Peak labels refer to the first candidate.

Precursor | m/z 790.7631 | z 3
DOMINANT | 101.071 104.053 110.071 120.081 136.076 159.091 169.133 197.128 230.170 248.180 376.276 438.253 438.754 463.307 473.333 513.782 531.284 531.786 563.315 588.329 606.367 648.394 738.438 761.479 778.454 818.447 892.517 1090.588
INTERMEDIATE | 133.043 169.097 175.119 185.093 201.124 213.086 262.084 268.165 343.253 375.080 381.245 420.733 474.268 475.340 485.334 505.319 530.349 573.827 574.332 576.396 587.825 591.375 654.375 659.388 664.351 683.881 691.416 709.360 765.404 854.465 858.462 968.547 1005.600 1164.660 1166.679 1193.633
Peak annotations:
intact tag 230.170
y(1) 376.276
Imm-Y 136.076
b(5) 761.479
b(6) 892.517
Imm-M 104.053
y(2) 463.307
b(4) 648.394
Imm-Q 101.071
y(8) 1090.588
y(5) 778.454
b(7) 1005.600
y(4) 691.416
y(3) 576.396
b(3) 485.334
b(1) 343.253
Candidates, best first:
- [TMT6plex]-LAAYLMLMGSPSQSDISK[TMT6plex]: 0.99
PTMs: a TMT 6/10/11-plex tag on the N-terminus and a TMT 6/10/11-plex tag on K18
Elemental formula: C99[13C]8H178N22[15N]2O31S2
Monoisotopic mass: 2369.2740 Da
Precursor error: -2.8 ppm
Matched intensity: 35%
Backbone bonds with an ion: 12 of 17
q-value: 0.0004
From protein: Apolipoprotein B (APOB, E1BNR0)
Protein positions: 556-573
Precursor neutral mass: 2369.267 Da
Stretches of unproven order: M8-S10, P11-Q13

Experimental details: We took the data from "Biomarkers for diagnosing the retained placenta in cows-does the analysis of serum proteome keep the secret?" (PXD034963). This one is from Bos taurus. The sample: material: serum; time: 12-24 h after calving; mixed groups: retained placenta and physiologic puerperium samples plus pooled internal standard. Proteolytic enzyme: trypsin. Instrument for these spectra: Q Exactive.